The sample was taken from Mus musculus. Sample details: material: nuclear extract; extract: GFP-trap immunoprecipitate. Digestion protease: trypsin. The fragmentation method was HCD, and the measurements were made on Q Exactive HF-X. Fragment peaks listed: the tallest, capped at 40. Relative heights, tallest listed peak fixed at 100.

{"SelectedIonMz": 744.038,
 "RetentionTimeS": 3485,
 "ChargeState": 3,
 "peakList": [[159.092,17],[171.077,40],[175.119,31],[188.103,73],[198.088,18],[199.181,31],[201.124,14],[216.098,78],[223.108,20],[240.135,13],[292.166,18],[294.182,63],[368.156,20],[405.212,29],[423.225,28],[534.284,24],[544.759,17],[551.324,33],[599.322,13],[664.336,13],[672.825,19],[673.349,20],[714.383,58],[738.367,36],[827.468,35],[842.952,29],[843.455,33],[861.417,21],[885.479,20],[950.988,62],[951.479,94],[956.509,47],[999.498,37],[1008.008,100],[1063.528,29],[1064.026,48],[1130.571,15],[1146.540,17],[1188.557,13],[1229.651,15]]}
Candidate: NTNSETRETLQELYKEFK
Probability: 99%
Modified residues: none
Monoisotopic mass: 2229.0913 Da
Intensity explained: 59%
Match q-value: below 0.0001
From protein: RING-type E3 ubiquitin-protein ligase PPIL2 (Ppil2, Q9D787)
Residues: 199-216
Residues whose order the peaks leave open: N1-T2, S4-E5, T6-L10, F17-K18
Assignments:
- 188.103: a2
- 198.088: b2-H2O
- 216.098: b2
- 292.166: YK internal
- 294.182: y2
- 405.212: y3-H2O
- 423.225: y3
- 551.324: y4
- 714.383: y5
- 738.367: precursor-NH3^3
- 827.468: y6
- 842.952: y13^2
- 843.455: y13^2 iso1
- 950.988: y15^2
- 956.509: y7
- 999.498: y16-NH3^2
- 1008.008: y16^2
- 1146.540: b10